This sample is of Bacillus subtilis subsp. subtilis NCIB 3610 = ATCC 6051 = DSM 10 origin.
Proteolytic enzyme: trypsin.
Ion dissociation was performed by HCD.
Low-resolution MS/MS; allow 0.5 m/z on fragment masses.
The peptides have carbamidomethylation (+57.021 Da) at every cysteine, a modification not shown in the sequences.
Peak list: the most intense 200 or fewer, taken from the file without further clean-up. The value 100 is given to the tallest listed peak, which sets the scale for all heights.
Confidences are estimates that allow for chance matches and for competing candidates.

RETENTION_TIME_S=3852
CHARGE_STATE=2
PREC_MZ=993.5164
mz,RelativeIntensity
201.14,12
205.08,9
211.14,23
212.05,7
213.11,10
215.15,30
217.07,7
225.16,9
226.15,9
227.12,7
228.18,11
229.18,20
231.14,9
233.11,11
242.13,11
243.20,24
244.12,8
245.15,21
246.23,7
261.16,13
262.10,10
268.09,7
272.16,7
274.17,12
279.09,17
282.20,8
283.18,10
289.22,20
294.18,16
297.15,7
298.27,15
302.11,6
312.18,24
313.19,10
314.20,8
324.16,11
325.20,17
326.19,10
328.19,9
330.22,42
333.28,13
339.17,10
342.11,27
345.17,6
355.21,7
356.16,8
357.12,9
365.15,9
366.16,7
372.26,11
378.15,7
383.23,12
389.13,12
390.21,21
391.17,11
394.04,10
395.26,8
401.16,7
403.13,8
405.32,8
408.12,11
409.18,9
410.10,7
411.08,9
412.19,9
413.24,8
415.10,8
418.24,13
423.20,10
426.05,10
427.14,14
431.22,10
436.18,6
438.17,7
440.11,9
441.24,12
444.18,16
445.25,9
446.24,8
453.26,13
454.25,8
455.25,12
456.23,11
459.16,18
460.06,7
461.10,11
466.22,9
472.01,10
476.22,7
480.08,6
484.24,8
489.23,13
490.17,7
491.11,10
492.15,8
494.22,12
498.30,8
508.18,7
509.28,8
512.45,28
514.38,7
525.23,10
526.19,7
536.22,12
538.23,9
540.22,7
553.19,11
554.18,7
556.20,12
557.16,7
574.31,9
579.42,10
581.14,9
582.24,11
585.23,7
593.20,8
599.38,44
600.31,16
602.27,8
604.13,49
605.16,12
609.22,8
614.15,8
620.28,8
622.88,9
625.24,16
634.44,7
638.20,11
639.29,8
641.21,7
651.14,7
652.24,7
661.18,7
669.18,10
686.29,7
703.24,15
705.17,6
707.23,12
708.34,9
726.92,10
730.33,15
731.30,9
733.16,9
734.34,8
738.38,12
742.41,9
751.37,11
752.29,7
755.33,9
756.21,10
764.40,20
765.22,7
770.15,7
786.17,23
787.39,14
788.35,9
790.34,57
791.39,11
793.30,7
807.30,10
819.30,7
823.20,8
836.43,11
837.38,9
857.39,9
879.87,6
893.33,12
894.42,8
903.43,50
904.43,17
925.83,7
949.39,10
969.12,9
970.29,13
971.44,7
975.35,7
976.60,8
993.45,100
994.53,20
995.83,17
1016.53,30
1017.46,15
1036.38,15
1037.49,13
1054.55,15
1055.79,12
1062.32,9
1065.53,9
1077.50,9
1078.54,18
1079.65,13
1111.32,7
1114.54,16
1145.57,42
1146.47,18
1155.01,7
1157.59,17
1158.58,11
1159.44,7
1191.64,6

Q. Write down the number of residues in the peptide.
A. 17 residues in total.

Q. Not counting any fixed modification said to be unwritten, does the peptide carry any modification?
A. The answer is no.

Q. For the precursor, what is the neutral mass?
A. 1985.018 Da, which is the difference m/z − 1.00728 multiplied by 2.

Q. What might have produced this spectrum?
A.
#1 TIDEPLTAEIISVWENR | 0.99

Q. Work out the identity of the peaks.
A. 790.34: y6, 903.43: y7, 604.13: y4, 330.22: b3, 1145.57: y9, 215.15: b2, 1016.53: y8, 312.18: b3-H2O, 764.40: y13^2, 289.22: y2, 459.16: b4, 1146.47: y9 isotope, 904.43: y7 isotope, 1017.46: y8 isotope, 703.24: y5, 418.24: y3, 605.16: y4 isotope, 556.20: b5, 791.39: y6 isotope, 431.22: a4, 1065.53: b10-H2O, 742.41: a7, 538.23: b5-H2O, 460.06: b4 isotope, 302.11: a3